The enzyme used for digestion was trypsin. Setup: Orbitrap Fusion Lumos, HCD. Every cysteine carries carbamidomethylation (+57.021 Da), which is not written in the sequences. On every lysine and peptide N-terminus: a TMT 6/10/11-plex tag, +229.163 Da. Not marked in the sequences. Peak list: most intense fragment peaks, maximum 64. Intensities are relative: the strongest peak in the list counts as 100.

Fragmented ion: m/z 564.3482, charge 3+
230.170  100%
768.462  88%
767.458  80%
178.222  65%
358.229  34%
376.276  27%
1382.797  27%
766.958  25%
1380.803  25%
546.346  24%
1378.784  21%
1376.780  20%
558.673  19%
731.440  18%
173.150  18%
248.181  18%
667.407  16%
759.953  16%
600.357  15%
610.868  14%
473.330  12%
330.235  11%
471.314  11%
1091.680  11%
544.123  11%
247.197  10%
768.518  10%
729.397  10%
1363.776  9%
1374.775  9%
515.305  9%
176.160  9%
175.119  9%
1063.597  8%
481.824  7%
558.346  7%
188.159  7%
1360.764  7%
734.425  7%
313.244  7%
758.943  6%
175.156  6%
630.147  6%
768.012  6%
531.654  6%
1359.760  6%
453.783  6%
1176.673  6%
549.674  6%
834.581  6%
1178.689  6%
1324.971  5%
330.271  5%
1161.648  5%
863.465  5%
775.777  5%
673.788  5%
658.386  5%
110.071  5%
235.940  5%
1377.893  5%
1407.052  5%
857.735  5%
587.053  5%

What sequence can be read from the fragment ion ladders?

The neutral mass is 1690.023 Da for the 3+ precursor at m/z 564.3482.

y series, read from the C-terminus, beginning at water plus a proton (19.018):
y1 376.276: +357.258 = K(+229.16)
y3 834.581: +458.305 = maybe K(+229.16) + T; order not shown
y5 1091.680: +257.099 = maybe A + W, or C(+57.02) + P, or E + Q; order not shown
Step from the final y ion to the whole peptide (MH+): 599.35 = a gap, left open

b series (read from the N-terminus; start 1.007, a proton):
b1 358.229: +357.222 = Q with the terminal +229.16
b2 471.314: +113.085 = L/I
b3 600.357: +129.043 = E
b4 729.397: +129.040 = E

b 729.397 plus y 834.581 differs from the neutral mass plus two protons by 128.06 = Q

From these steps alone: QLEEQ<gap 458.305>K. Read L as L or I.

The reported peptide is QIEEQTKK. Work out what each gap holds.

458.305: TK[TMT6plex], 458.306 by calculation
The whole peptide comes to 1690.023 Da, against 1690.023 measured.

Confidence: 0.99
Marked peaks: cleaved tag at 230.17, b1 at 358.23, y1 at 376.28, y5++ at 546.35, precursor-NH3+++ at 558.67, y7++ at 667.41, b3 at 600.36, y6++ at 610.87, a1 at 330.24, b2 at 471.31, y5 at 1091.68, b4 at 729.40, y4++ at 481.82, precursor-H2O+++ at 558.35, y3 at 834.58, b7++ at 658.39